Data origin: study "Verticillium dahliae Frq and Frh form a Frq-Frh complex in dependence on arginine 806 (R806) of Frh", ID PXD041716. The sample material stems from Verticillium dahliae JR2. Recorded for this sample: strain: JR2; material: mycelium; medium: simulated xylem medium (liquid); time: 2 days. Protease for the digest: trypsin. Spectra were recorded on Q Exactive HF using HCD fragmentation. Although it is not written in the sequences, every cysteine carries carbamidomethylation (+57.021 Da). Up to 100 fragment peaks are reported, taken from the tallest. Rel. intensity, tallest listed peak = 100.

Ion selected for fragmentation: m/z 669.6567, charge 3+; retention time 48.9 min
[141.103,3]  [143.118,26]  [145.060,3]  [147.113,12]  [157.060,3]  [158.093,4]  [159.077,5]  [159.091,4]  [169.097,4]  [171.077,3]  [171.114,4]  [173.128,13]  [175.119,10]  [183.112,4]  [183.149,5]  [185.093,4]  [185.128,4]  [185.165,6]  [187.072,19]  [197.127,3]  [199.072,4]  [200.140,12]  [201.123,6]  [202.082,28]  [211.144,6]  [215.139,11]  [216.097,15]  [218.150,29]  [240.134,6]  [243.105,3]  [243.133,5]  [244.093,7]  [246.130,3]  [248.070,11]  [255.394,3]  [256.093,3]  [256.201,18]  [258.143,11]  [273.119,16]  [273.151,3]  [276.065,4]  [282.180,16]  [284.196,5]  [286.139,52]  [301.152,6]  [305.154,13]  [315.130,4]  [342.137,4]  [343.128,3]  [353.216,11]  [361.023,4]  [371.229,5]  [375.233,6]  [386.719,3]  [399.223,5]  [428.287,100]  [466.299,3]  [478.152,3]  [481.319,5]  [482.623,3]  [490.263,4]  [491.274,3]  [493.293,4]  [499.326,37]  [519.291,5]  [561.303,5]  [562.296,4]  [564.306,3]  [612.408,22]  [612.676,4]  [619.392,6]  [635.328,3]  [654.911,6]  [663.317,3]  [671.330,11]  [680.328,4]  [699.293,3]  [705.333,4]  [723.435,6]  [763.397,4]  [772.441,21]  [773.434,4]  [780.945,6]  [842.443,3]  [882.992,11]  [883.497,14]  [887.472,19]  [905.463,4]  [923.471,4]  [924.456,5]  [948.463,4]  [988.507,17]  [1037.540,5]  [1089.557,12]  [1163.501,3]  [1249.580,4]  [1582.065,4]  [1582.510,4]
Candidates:
- ADVISNASCTTN(deam)CLAPLAK (very high, 99%)
Monoisotopic mass: 2005.9449 Da
Precursor mass error: +1.7 ppm
Share of listed intensity explained: 58%
Cleavages seen: 14 of 18
Residues whose order the peaks leave open: A1-D2, S5-A7, P16-L17
Fragment matches: y1 = 147.113, y2 = 218.150, y4 = 428.287, y5 = 499.326, y6 = 612.408, y7 = 772.441, y7^2+ = 386.719, y8 = 887.472, y9 = 988.507, y10 = 1089.557, y11 = 1249.580, b2 = 187.072, b3 = 286.139, b4 = 399.223, b7 = 671.330, y2-18 = 200.140, y2-17 = 201.123, a2 = 159.077, a3 = 258.143, a4 = 371.229, int(AP-28) = 141.103, int(AP) = 169.097, int(PL-28) = 183.149, int(LA) = 185.128, int(SN) = 202.082, int(PL) = 211.144, int(SC) = 248.070, int(SNA) = 273.119, int(N(deam)C) = 276.065, int(LAP) = 282.180, int(APLA) = 353.216